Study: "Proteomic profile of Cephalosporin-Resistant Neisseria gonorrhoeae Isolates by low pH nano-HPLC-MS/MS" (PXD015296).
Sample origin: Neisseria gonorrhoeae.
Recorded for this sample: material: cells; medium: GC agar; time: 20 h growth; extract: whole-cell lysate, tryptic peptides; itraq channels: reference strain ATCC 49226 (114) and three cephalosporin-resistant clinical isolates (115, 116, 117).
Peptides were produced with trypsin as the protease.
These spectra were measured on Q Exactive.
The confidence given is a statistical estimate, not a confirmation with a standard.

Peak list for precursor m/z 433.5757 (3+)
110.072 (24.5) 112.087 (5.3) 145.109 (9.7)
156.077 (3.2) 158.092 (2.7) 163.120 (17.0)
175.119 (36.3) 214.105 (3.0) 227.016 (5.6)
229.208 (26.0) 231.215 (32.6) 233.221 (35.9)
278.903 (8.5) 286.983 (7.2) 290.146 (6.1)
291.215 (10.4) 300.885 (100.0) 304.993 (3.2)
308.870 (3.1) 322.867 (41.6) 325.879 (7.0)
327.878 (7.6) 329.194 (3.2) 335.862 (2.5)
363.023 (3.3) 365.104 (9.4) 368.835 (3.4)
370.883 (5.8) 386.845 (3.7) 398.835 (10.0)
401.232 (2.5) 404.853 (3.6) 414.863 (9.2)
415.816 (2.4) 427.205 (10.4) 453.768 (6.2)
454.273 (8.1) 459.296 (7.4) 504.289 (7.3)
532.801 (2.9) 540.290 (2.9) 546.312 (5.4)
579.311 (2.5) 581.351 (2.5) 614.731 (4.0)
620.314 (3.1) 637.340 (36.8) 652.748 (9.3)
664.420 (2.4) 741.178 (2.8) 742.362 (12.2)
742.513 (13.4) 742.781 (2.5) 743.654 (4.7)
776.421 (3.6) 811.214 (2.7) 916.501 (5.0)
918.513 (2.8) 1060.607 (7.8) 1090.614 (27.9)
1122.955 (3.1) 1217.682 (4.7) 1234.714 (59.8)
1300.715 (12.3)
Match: (itraq4)-M(ox)TIRPLHDR (99%)
Modified residues: an iTRAQ 4-plex tag on the N-terminus and oxidation on M1
Stretches of unproven order: I3-R4
Annotation: 175.119 y1, 290.146 y2, 427.205 y3, 214.105 y3^2, 540.290 y4, 637.340 y5, 453.768 y7^2, 504.289 y8^2, 158.092 y1-NH3, 620.314 y5-NH3, 776.421 y6-NH3, 329.194 b2-CH4SO, 1060.607 b8-CH4SO, 110.072 imm. H, 112.087 imm. R-NH3, 145.109 whole tag